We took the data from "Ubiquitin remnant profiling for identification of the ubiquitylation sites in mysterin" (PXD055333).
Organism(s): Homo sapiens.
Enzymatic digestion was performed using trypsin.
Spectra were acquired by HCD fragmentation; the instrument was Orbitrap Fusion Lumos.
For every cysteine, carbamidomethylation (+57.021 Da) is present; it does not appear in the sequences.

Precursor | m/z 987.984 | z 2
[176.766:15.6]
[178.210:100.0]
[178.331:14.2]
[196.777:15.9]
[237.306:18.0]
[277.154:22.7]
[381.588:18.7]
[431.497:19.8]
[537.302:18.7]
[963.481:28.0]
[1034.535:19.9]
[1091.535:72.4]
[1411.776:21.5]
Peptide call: LYYAMK(+114.04)GAGTDDSTLVR
Match probability: 0.60
Not ruled out: something else, 0.40
Marked peaks: 277.154 b2; 963.481 y9; 1091.535 y11